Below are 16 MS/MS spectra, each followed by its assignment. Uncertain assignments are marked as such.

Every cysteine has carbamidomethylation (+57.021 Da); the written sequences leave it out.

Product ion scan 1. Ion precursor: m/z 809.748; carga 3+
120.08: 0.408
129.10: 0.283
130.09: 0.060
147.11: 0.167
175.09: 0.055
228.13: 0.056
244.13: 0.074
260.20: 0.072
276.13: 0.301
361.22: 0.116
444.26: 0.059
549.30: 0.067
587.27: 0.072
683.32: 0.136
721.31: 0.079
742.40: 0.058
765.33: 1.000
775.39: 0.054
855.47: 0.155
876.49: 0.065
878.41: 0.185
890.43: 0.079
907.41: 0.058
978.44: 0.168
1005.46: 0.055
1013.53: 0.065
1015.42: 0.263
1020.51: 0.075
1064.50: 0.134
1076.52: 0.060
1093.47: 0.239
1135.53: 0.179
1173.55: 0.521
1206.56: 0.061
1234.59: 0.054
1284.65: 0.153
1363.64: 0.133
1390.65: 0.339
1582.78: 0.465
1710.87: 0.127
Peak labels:
| m/z | ion |
|---|---|
| 120.08 | immonium F |
| 129.10 | y1-H2O |
| 130.09 | y1-NH3 |
| 147.11 | y1 |
| 260.20 | y2 |
| 276.13 | b3 |
| 444.26 | y3-H2O |
| 549.30 | y4 |
| 876.49 | y7 |
| 890.43 | b17 2+ |
| 1013.53 | y8 |
| 1284.65 | y11 |
| 1582.78 | y14 |
| 1710.87 | y15 |
Proposed sequence: AGFINVDKPSNPSSHEVVSW(ox)IK - 0.40 / none of these - 0.60

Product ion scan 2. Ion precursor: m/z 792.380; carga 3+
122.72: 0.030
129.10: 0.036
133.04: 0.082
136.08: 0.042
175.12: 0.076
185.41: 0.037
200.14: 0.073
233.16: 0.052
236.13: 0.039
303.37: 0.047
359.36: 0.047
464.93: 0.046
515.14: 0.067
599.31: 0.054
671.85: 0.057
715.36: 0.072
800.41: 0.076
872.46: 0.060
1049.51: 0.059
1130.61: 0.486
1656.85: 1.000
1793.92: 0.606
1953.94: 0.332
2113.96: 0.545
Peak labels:
| m/z | ion |
|---|---|
| 133.04 | immonium C(cam) |
| 175.12 | y1 |
| 233.16 | a2 |
| 671.85 | y11 2+ |
| 715.36 | y12 2+ |
| 800.41 | y14 2+ |
| 1130.61 | y9 |
| 1656.85 | y15 |
| 1793.92 | y16 |
| 1953.94 | y17 |
| 2113.96 | y18 |
Proposed sequence: IFCCHGGLSPDLQGMEQIRR with an M+1 precursor - 0.90
Modified residues: only the fixed ones
Elemental formula: C99H160N32O30S3
Theoretical neutral mass: 2373.1140 Da

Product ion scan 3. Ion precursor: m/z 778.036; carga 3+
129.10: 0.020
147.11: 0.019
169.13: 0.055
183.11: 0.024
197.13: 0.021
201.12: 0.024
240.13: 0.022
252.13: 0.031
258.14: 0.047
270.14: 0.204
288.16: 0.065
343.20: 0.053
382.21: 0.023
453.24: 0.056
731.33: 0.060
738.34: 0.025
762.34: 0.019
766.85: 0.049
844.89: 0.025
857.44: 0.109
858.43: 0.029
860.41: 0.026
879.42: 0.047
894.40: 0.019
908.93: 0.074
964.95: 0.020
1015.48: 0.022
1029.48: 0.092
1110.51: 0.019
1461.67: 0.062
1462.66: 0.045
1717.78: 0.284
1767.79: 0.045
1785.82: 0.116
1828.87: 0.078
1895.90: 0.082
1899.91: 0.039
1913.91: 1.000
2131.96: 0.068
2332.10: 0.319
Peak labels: nothing assigned
Proposed sequence: no peptide assigned

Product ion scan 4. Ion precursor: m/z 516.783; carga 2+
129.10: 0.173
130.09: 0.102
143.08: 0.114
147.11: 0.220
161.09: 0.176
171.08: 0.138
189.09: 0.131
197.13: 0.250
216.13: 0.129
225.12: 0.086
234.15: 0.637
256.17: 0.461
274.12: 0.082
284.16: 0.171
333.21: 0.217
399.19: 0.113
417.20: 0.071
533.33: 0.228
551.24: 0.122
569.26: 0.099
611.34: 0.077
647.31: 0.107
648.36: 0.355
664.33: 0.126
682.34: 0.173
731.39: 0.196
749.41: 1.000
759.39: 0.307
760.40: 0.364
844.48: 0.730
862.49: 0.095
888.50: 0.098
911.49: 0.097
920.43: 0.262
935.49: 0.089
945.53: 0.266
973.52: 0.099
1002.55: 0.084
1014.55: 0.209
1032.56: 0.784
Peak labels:
| m/z | ion |
|---|---|
| 129.10 | y1-H2O |
| 130.09 | y1-NH3 |
| 147.11 | y1 |
| 161.09 | a2 |
| 171.08 | b2-H2O |
| 189.09 | b2 |
| 197.13 | int(LT(-h2o)) |
| 216.13 | y2-H2O |
| 234.15 | y2 |
| 284.16 | b3-H2O |
| 333.21 | y3 |
| 399.19 | int(LT(-h2o)DS) |
| 533.33 | y5 |
| 569.26 | b6-H2O |
| 648.36 | y6 |
| 682.34 | b7-H2O |
| 731.39 | y7 |
| 844.48 | y8 |
| 945.53 | y9 |
| 1032.56 | precursor |
Proposed sequence: STLT(-h2o)DSLVSK - 0.65 / ST(-h2o)LTDSLVSK - 0.15 / none of these - 0.20
The fragments leave the site open.

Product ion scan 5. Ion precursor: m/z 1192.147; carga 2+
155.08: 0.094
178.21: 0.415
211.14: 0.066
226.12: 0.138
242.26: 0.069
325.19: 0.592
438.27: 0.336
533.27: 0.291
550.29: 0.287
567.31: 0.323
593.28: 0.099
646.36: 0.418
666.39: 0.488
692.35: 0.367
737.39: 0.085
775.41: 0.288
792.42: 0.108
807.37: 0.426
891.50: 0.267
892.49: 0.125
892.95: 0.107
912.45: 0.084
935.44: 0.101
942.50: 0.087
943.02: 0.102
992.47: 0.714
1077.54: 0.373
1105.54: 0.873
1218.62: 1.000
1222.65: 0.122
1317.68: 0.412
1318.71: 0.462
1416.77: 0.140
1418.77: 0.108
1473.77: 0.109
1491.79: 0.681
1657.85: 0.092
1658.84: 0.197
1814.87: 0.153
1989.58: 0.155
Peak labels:
| m/z | ion |
|---|---|
| 155.08 | b2 |
| 226.12 | b3 |
| 325.19 | int(PLN) |
| 438.27 | int(PLNL) |
| 533.27 | b6-NH3 |
| 550.29 | b6 |
| 567.31 | int(PLNLE) |
| 593.28 | int(PPHNF) |
| 646.36 | b7-NH3 |
| 692.35 | int(PPHNFV) |
| 737.39 | y14-H2O 2+ |
| 775.41 | b8-NH3 |
| 792.42 | b8 |
| 891.50 | b9 |
| 1222.65 | b12 |
| 1318.71 | b13-H2O |
| 1473.77 | y14-H2O |
| 1491.79 | y14 |
Proposed sequence: GPAPLNLEVPPHNFVDQGILVVG with an M+1 precursor - 0.90
Modified residues: none
Elemental formula: C110H172N28O31
Theoretical neutral mass: 2381.2743 Da
Protein: Cytochrome b-c1 complex subunit Rieske, mitochondrial (LOC113493136, A0A7E5VEM5)

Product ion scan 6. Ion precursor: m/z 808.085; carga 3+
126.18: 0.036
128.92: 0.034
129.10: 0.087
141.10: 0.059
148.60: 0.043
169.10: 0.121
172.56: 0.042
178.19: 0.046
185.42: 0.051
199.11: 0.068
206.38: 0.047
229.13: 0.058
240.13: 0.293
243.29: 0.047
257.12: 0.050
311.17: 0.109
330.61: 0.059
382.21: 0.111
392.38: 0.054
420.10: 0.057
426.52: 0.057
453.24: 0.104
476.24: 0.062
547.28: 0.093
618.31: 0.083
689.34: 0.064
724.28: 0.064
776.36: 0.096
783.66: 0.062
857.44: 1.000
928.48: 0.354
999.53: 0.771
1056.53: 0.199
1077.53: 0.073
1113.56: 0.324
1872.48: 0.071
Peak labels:
| m/z | ion |
|---|---|
| 129.10 | y1-H2O |
| 141.10 | int(AP-CO) |
| 169.10 | int(AP) |
| 240.13 | int(AAP) |
| 257.12 | int(GGAA) |
| 311.17 | int(PVGG) |
| 382.21 | int(PVGGA) |
| 453.24 | int(PVGGAA) |
| 476.24 | y4 |
| 547.28 | y5 |
| 618.31 | y6 |
| 689.34 | y7 |
| 857.44 | y9 |
| 928.48 | b10 |
| 999.53 | b11 |
| 1056.53 | y12 |
| 1113.56 | y13 |
Proposed sequence: KLSSMPVGGAAPAAAGGAAPAAAAAEEK - 0.90
Modified residues: none
Elemental formula: C103H172N30O35S
Theoretical neutral mass: 2421.2322 Da
Protein: Large ribosomal subunit protein P2 (LOC113502816, A0A7E5WJL7)

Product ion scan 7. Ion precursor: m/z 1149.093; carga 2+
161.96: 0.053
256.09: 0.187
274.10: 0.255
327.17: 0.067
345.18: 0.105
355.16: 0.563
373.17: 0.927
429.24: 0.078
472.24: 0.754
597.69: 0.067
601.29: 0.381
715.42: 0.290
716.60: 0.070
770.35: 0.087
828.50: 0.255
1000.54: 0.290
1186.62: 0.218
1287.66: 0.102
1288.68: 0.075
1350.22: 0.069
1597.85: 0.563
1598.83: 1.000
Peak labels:
| m/z | ion |
|---|---|
| 256.09 | b2-H2O |
| 274.10 | b2 |
| 345.18 | a3 |
| 355.16 | b3-H2O |
| 373.17 | b3 |
| 429.24 | int(TVVE) |
| 472.24 | b4 |
| 601.29 | b5 |
| 715.42 | y7 |
| 828.50 | y8 |
| 1000.54 | y10 |
| 1186.62 | y11 |
| 1287.66 | y12 |
| 1597.85 | y15 |
Proposed sequence: (carb)-ETVVEVPNVTWGDIGGLQNVK - 0.90
Modified residues: carbamylation on the N-terminus
Elemental formula: C101H161N27O34
Theoretical neutral mass: 2296.1699 Da

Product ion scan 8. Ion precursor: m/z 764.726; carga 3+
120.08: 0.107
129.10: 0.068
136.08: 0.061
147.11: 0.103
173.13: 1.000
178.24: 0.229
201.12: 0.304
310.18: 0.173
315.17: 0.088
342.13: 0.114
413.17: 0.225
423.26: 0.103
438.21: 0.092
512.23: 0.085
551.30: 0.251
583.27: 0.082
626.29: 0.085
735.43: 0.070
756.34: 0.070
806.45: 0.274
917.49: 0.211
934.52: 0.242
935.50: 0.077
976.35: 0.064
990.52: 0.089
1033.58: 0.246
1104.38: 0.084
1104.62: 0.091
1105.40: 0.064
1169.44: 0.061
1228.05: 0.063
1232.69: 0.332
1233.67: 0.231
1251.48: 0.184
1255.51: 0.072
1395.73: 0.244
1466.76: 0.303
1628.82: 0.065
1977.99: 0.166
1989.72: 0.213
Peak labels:
| m/z | ion |
|---|---|
| 129.10 | y1-H2O |
| 136.08 | immonium Y |
| 147.11 | y1 |
| 173.13 | a2 |
| 201.12 | b2 |
| 315.17 | b3 |
| 342.13 | int(PDE) |
| 413.17 | int(PDEA) |
| 438.21 | y4 |
| 551.30 | y5 |
| 583.27 | int(PDEAVA) |
| 735.43 | y7 |
| 806.45 | y8 |
| 917.49 | y9-NH3 |
| 934.52 | y9 |
| 1033.58 | y10 |
| 1104.62 | y11 |
| 1232.69 | y13 |
| 1395.73 | y14 |
| 1466.76 | y15 |
| 1628.82 | b17 |
| 1977.99 | y20 |
Proposed sequence: SINPDEAVAYGAAVQAAILHGD(-h2o)K - 0.85 / none of these - 0.15
Modified residues: dehydration on D22
Elemental formula: C101H158N28O33
Theoretical neutral mass: 2291.1546 Da

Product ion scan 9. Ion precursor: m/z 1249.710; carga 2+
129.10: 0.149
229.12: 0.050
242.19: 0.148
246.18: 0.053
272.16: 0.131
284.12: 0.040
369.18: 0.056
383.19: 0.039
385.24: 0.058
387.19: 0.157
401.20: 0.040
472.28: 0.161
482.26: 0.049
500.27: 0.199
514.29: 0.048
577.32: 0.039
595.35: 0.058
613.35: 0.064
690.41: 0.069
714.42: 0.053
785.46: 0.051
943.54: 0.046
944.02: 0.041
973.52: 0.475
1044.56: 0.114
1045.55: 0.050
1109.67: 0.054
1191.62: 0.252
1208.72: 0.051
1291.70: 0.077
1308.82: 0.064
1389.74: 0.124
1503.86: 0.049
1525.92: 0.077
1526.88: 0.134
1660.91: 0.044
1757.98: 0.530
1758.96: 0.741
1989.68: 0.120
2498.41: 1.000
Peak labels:
| m/z | ion |
|---|---|
| 129.10 | y1-H2O |
| 229.12 | b2 |
| 242.19 | int(LK) |
| 246.18 | y2 |
| 272.16 | int(TGI) |
| 284.12 | int(PAN(deam)) |
| 369.18 | b4-H2O |
| 385.24 | int(TGIL) |
| 387.19 | b4 |
| 401.20 | int(ETGI) |
| 472.28 | a5 |
| 482.26 | b5-H2O |
| 500.27 | b5 |
| 577.32 | y5 |
| 595.35 | b6-H2O |
| 613.35 | b6 |
| 690.41 | y6 |
| 943.54 | y18 2+ |
| 973.52 | y9 |
| 1044.56 | y10 |
| 1109.67 | b11 |
| 1191.62 | y11 |
| 1208.72 | b12 |
| 1389.74 | y13 |
| 1525.92 | b15 |
| 1660.91 | y16 |
| 1757.98 | y17 |
| 2498.41 | precursor |
Proposed sequence: VETGILKPGTIVVFAPAN(deam)ITTEVK - 0.95
Modified residues: deamidation on N18
Elemental formula: C115H192N26O35
Theoretical neutral mass: 2497.4043 Da

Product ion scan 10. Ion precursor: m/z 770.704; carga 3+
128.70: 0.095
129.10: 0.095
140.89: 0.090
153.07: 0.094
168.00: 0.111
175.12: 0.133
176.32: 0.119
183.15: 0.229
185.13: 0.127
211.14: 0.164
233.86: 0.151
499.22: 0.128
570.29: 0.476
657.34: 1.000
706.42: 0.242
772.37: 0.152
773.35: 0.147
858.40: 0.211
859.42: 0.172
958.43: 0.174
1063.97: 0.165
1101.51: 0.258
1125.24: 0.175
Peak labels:
| m/z | ion |
|---|---|
| 175.12 | y1 |
| 183.15 | int(PL-CO) |
| 185.13 | b2 |
| 211.14 | int(PL) |
| 657.34 | y5 |
| 772.37 | y13 2+ |
| 858.40 | y7 |
| 958.43 | y16 2+ |
| 1101.51 | y9 |
Proposed sequence: IAPLEQDKQGEN(deam)QSNPQQER - 0.60 / IAPLEQDKQGENQSN(deam)PQQER - 0.15 / IAPLEQDKQGENQ(deam)SNPQQER - 0.10 / none of these - 0.15
The fragments leave the site open.

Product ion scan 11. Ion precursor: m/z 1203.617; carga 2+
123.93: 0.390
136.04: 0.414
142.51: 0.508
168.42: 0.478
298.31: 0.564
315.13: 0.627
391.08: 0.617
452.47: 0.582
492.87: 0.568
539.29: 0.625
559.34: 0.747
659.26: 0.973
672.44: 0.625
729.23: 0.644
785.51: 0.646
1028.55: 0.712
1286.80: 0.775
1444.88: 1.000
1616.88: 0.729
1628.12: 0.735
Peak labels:
| m/z | ion |
|---|---|
| 315.13 | int(AQD) |
| 559.34 | y5 |
| 672.44 | y6 |
| 785.51 | y7 |
| 1286.80 | y12 |
| 1444.88 | y14 |
| 1616.88 | y16 |
Proposed sequence: STAQDDATGDGTTSTVLLIGELLK - 0.90
Modified residues: none
Elemental formula: C101H172N26O41
Theoretical neutral mass: 2405.2173 Da

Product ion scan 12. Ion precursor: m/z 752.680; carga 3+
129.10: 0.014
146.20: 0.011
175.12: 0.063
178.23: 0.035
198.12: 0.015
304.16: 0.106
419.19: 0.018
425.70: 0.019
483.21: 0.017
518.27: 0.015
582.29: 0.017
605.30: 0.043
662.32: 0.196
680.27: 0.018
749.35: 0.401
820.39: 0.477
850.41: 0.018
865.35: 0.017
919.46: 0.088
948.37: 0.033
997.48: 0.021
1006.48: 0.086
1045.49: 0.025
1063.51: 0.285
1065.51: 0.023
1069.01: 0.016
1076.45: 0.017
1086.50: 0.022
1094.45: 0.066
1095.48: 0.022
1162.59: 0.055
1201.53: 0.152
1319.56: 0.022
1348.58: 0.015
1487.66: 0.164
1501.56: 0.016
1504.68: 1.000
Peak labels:
| m/z | ion |
|---|---|
| 175.12 | y1 |
| 198.12 | b2-H3PO4 |
| 518.27 | y4 |
| 582.29 | b6-H3PO4 |
| 605.30 | y5 |
| 662.32 | y6 |
| 680.27 | b6 |
| 749.35 | y7 |
| 820.39 | y8 |
| 865.35 | b8 |
| 919.46 | y9 |
| 948.37 | b9-H2O |
| 1006.48 | y10 |
| 1063.51 | y11 |
| 1076.45 | b10-H2O |
| 1094.45 | b10 |
| 1162.59 | y12 |
| 1319.56 | b13-H2O |
Proposed sequence: KS(ph)PTADQGTQVGSVASGSSQQR - 0.90 / KSPT(ph)ADQGTQVGSVASGSSQQR - 0.05
The fragments leave the site open.
Modified residues: phosphorylation on S2
Elemental formula: C86H147N30O39P
Theoretical neutral mass: 2255.0179 Da

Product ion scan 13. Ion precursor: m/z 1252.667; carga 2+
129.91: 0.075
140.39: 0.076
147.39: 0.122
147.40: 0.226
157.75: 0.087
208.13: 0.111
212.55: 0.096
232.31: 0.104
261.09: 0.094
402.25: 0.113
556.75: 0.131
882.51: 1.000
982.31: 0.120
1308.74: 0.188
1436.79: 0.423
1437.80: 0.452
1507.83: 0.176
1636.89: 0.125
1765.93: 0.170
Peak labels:
| m/z | ion |
|---|---|
| 882.51 | y9 |
| 1308.74 | y15 |
| 1436.79 | y17 |
| 1437.80 | y17 13C |
| 1507.83 | y18 |
Proposed sequence: SLAPLGAEEGAAGAGAGGALPGAALVQAR with an M+1 precursor - 0.60 / none of these - 0.40

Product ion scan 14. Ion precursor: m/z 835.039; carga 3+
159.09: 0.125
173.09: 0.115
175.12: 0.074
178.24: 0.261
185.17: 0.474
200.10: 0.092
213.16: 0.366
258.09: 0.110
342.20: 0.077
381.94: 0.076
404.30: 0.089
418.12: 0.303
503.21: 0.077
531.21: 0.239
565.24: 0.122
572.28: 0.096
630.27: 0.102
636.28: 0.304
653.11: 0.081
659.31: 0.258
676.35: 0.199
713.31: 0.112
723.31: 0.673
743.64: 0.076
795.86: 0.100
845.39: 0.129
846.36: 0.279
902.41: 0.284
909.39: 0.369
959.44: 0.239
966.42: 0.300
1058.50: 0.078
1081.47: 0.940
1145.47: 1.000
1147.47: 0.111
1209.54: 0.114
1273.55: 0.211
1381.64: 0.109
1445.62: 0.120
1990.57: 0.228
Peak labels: nothing assigned
Proposed sequence: no confident match

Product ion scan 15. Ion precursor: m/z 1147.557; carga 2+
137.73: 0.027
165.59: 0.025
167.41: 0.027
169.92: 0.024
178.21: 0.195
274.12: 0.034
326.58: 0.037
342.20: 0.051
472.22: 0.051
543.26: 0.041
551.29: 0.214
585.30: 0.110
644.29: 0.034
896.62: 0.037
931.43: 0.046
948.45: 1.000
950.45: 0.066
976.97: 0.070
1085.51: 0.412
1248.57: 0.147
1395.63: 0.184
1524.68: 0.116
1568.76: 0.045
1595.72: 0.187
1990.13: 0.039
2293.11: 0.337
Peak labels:
| m/z | ion |
|---|---|
| 342.20 | b3 |
| 543.26 | y9 2+ |
| 551.29 | y4 |
| 585.30 | b5 |
| 931.43 | y8-NH3 |
| 948.45 | y8 |
| 1085.51 | y9 |
| 1248.57 | y10 |
| 1395.63 | y11 |
| 1524.68 | y12 |
| 1595.72 | y13 |
| 2293.11 | precursor |
Proposed sequence: LIDWGLAEFYHPGQDYNVR with an M+1 precursor - 0.99
Modified residues: none
Elemental formula: C107H149N27O30
Theoretical neutral mass: 2292.0964 Da

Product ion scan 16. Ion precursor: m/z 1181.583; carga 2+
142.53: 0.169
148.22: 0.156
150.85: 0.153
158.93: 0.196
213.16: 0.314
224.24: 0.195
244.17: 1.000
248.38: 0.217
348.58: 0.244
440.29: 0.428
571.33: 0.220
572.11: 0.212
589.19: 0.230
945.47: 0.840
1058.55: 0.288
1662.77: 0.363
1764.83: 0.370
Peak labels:
| m/z | ion |
|---|---|
| 213.16 | b2 |
| 244.17 | y2 |
| 440.29 | y4 |
| 571.33 | y5 |
| 945.47 | y9 |
| 1058.55 | y10 |
| 1662.77 | y15 |
Proposed sequence: VLIGQSTCDESLITGESMPVPK with an M+1 precursor - 0.55 / VLIGQ(deam)STCDESLITGESMPVPK - 0.35
The extra dalton could be deamidation or an isotope peak.

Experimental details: Species in the dataset: Spodoptera frugiperda and Trichoplusia ni. The proteins were cleaved with trypsin. Processing: isotope clusters collapsed and converted to charge 1; other peaks left as measured.